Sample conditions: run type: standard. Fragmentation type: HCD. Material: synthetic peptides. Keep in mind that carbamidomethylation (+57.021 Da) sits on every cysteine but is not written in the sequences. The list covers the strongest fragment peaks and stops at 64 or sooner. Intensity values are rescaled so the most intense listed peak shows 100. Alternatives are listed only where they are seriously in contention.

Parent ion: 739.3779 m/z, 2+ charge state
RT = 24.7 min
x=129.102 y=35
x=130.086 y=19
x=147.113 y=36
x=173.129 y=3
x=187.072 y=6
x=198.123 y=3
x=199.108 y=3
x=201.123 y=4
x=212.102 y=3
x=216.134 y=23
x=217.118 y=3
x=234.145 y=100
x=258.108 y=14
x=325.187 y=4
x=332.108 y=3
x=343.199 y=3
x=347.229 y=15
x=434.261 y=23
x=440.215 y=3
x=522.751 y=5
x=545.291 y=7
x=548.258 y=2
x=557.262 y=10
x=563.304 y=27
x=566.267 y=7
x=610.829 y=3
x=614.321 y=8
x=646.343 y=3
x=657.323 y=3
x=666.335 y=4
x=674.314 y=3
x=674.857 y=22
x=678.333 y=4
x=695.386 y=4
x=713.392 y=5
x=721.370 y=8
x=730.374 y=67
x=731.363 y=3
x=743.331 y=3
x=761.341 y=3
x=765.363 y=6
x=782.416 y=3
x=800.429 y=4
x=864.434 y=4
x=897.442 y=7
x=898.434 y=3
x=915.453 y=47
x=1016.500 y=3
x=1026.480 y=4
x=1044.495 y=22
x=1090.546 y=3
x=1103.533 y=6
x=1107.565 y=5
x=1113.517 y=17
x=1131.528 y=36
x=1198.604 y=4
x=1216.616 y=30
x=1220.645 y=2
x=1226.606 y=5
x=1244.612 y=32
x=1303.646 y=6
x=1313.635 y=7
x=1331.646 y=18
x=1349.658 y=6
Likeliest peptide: EGALSRVSDESLSK, probability 0.99
Calculated mass: 1476.7420 Da
Backbone bonds with an ion: 12 of 13
Peak assignments:
- y1 +K, 147.113
- y2 +S, 234.145
- y3 +L, 347.229
- y4 +S, 434.261
- y5 +E, 563.304
- y6 +D, 678.333
- y7 +S, 765.363
- y8 +V, 864.434
- y10 +SR, 1107.565
- y11 +L, 1220.645
- y11^2, 610.829
- y12^2 +A, 646.343
- y13^2 +G, 674.857
- b2 +EG, 187.072
- b3 +A, 258.108
- b6 +LSR, 614.321
- b7 +V, 713.392
- b8 +S, 800.429
- b9 +D, 915.453
- b10 +E, 1044.495
- b10^2, 522.751
- b11 +S, 1131.528
- b11^2, 566.267
- b12 +L, 1244.612
- b13 +S, 1331.646
- y1-H2O, 129.102
- y1-NH3, 130.086
- y2-H2O, 216.134
- y2-NH3, 217.118
- y5-H2O, 545.291
- y10-NH3, 1090.546
- b5-H2O, 440.215
- b7-H2O, 695.386
- b8-H2O, 782.416
- b9-H2O, 897.442
- b9-NH3, 898.434
- b10-H2O, 1026.480
- b11-H2O, 1113.517
- b11-H2O^2, 557.262
- b12-H2O, 1226.606
- b13-H2O, 1313.635
- b13-H2O^2, 657.323
- a10, 1016.500
- a11, 1103.533
- a12, 1216.616
- a13, 1303.646
- p-H2O^2, 730.374
- int LS-CO, 173.129
- int LS, 201.123
- int SDE, 332.108